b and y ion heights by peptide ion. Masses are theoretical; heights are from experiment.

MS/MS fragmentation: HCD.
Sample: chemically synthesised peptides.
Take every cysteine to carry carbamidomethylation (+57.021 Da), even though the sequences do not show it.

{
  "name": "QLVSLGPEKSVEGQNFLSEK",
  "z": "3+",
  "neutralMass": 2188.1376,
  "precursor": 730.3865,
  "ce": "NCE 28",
  "ions": {"147.113": [11, "y1"], "242.150": [32, "b2"], "276.155": [4, "y2"], "341.218": [21, "b3"], "363.187": [19, "y3"], "428.250": [3, "b4"], "476.271": [12, "y4"], "598.356": [4, "b6"], "623.340": [9, "y5"], "683.354": [9, "y12 2+"], "737.383": [15, "y6"], "796.402": [28, "y14 2+"], "824.912": [100, "y15 2+"], "865.441": [3, "y7"], "881.455": [31, "y16 2+"], "922.463": [35, "y8"], "924.971": [89, "y17 2+"], "974.505": [84, "y18 2+"], "1031.047": [9, "y19 2+"], "1051.505": [35, "y9"], "1150.574": [9, "y10"], "1237.606": [16, "y11"]}
}

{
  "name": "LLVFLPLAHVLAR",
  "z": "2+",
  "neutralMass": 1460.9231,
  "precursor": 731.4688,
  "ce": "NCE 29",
  "ions": {"175.119": [1, "y1"], "227.175": [28, "b2"], "246.156": [1, "y2"], "326.244": [20, "b3"], "359.240": [2, "y3"], "438.774": [20, "y8 2+"], "458.309": [1, "y4"], "473.312": [24, "b4"], "495.316": [9, "y9 2+"], "568.851": [10, "y10 2+"], "586.396": [9, "b5"], "595.367": [4, "y5"], "618.385": [16, "y11 2+"], "666.405": [4, "y6"], "674.927": [3, "y12 2+"], "779.489": [3, "y7"], "876.541": [100, "y8"], "989.625": [13, "y9"], "1136.694": [17, "y10"], "1235.762": [6, "y11"]}
}

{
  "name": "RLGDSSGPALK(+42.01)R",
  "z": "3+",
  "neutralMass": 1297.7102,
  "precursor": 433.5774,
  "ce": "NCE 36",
  "ions": {"175.119": [27, "y1"], "270.192": [6, "b2"], "313.703": [34, "y5 2+"], "327.214": [15, "b3"], "345.224": [22, "y2"], "442.241": [57, "b4"], "458.309": [54, "y3"], "529.273": [13, "b5"], "529.346": [100, "y4"], "616.305": [9, "b6"], "626.398": [46, "y5"], "673.326": [46, "b7"], "683.420": [15, "y6"], "770.452": [1, "y7"], "841.416": [3, "b9"]}
}

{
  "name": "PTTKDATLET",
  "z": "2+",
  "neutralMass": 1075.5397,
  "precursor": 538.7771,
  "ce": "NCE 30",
  "ions": {"120.066": [100, "y1"], "199.108": [34, "b2"], "249.108": [30, "y2"], "300.155": [7, "b3"], "358.185": [13, "b7 2+"], "362.192": [5, "y3"], "414.727": [39, "b8 2+"], "428.250": [18, "b4"], "463.240": [3, "y4"], "479.248": [82, "b9 2+"], "543.277": [11, "b5"], "614.314": [23, "b6"], "715.362": [46, "b7"], "777.399": [5, "y7"], "828.446": [80, "b8"], "878.447": [26, "y8"], "957.489": [36, "b9"], "979.494": [25, "y9"]}
}

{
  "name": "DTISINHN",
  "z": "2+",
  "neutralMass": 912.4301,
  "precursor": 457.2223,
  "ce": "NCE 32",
  "ions": {"217.082": [42, "b2"], "270.120": [53, "y2"], "384.163": [37, "y3"], "497.247": [18, "y4"], "584.279": [100, "y5"], "697.363": [29, "y6"]}
}

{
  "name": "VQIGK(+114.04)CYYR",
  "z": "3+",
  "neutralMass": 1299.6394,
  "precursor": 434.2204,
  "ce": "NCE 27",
  "ions": {"175.119": [21, "y1"], "228.134": [80, "b2"], "320.692": [3, "b5 2+"], "331.142": [5, "y4 2+"], "338.182": [37, "y2"], "341.218": [6, "b3"], "398.240": [2, "b4"], "452.211": [49, "y5 2+"], "480.721": [58, "y6 2+"], "501.246": [51, "y3"], "537.263": [82, "y7 2+"], "563.771": [9, "b8 2+"], "601.293": [5, "y8 2+"], "640.378": [1, "b5"], "661.276": [100, "y4"], "903.414": [14, "y5"], "960.436": [42, "y6"], "1073.520": [1, "y7"]}
}

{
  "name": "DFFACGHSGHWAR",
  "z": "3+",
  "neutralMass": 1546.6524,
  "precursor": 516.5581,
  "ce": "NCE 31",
  "ions": {"175.119": [9, "y1"], "246.156": [7, "y2"], "263.103": [27, "b2"], "285.151": [1, "y4 2+"], "357.178": [2, "y6 2+"], "410.171": [4, "b3"], "425.707": [15, "y7 2+"], "432.235": [9, "y3"], "454.218": [18, "y8 2+"], "534.233": [60, "y9 2+"], "569.294": [4, "y4"], "569.752": [90, "y10 2+"], "626.316": [13, "y5"], "643.286": [100, "y11 2+"], "713.348": [25, "y6"], "850.407": [6, "y7"], "907.428": [12, "y8"], "1067.459": [4, "y9"]}
}

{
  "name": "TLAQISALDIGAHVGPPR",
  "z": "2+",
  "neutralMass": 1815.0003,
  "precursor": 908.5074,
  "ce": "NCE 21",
  "ions": {"215.139": [11, "b2"], "369.224": [40, "y3"], "414.235": [26, "b4"], "426.246": [62, "y4"], "525.314": [23, "y5"], "527.319": [32, "b5"], "614.351": [9, "b6"], "662.373": [31, "y6"], "685.388": [18, "b7"], "701.894": [8, "y14 2+"], "733.410": [16, "y7"], "765.923": [24, "y15 2+"], "790.432": [64, "y8"], "798.472": [22, "b8"], "801.442": [78, "y16 2+"], "857.984": [7, "y17 2+"], "903.516": [67, "y9"], "913.499": [46, "b9"], "1018.543": [57, "y10"], "1026.583": [18, "b10"], "1083.604": [8, "b11"], "1131.627": [47, "y11"], "1154.642": [12, "b12"], "1202.664": [36, "y12"], "1289.696": [100, "y13"], "1291.700": [22, "b13"], "1390.769": [56, "b14"], "1402.780": [30, "y14"], "1447.790": [37, "b15"]}
}

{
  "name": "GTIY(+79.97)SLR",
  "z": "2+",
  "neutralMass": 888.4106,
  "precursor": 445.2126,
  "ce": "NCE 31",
  "ions": {"159.076": [7, "b2"], "175.119": [11, "y1"], "288.203": [4, "y2"], "366.178": [23, "y5 2+"], "375.235": [20, "y3"], "416.702": [1, "y6 2+"], "618.265": [100, "y4"], "731.349": [43, "y5"]}
}

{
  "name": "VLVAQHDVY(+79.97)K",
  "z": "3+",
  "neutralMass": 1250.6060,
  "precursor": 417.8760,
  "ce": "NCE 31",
  "ions": {"147.113": [18, "y1"], "213.160": [63, "b2"], "371.152": [67, "y5 2+"], "390.142": [60, "y2"], "435.181": [10, "y6 2+"], "470.700": [95, "y7 2+"], "489.211": [42, "y3"], "520.234": [89, "y8 2+"], "576.776": [25, "y9 2+"], "604.238": [73, "y4"], "741.297": [100, "y5"], "869.355": [2, "y6"], "940.392": [43, "y7"], "1039.461": [3, "y8"]}
}

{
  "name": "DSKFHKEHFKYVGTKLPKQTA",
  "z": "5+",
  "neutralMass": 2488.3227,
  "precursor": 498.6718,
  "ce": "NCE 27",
  "ions": {"191.103": [17, "y2"], "203.066": [5, "b2"], "272.658": [37, "y5 2+"], "308.148": [4, "b5 2+"], "319.161": [6, "y3"], "329.200": [10, "y6 2+"], "372.195": [4, "b6 2+"], "386.189": [2, "b9 3+"], "402.568": [4, "y11 3+"], "428.888": [23, "b10 3+"], "436.717": [2, "b7 2+"], "447.256": [5, "y4"], "472.282": [21, "y9 2+"], "505.246": [13, "b8 2+"], "516.265": [7, "b12 3+"], "521.816": [8, "y10 2+"], "535.272": [4, "b13 3+"], "539.975": [4, "y14 3+"], "544.309": [100, "y5"], "568.955": [8, "b14 3+"], "578.780": [11, "b9 2+"], "582.989": [6, "y15 3+"], "603.348": [17, "y11 2+"], "611.653": [43, "b15 3+"], "642.828": [12, "b10 2+"], "649.348": [10, "b16 3+"], "657.393": [11, "y6"], "724.397": [8, "b18 3+"], "852.928": [8, "b14 2+"]}
}